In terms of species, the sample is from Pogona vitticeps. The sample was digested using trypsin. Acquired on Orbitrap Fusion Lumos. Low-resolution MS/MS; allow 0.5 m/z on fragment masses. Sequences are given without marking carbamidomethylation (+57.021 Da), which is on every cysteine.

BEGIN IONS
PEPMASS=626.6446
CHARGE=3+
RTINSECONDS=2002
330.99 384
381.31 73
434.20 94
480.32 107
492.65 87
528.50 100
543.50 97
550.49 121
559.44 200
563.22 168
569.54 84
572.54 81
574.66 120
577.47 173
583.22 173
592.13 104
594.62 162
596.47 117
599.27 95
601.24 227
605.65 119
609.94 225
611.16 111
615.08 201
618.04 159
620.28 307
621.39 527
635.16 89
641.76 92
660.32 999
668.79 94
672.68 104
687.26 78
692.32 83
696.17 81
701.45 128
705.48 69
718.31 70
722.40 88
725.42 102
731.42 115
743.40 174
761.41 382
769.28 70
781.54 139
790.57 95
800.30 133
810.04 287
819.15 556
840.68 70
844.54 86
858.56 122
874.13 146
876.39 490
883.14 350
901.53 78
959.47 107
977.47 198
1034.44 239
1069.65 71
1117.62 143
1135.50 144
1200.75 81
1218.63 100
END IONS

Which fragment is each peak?
y5(2+) 330.99, y6(2+) 381.31, y3 434.20, b11(2+) or y10-H2O(2+) 559.44, y4 563.22, b12(2+) 609.94, y5 660.32, b7-H2O 725.42, b7 743.40, y6 761.41, y14(2+) 790.57, y15(2+) 819.15, b8 844.54, y7 876.39, y16(2+) 883.14, b9 901.53, y8-H2O 959.47, y8 977.47, y9 1034.44, b11 1117.62, y10 1135.50, b12 1218.63

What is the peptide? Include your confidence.
IKGKGMQTGTDTPEMQR (confidence 0.99)

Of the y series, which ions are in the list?
y3, y4, y5, y6, y7, y8, y9, y10, y14, y15 and y16.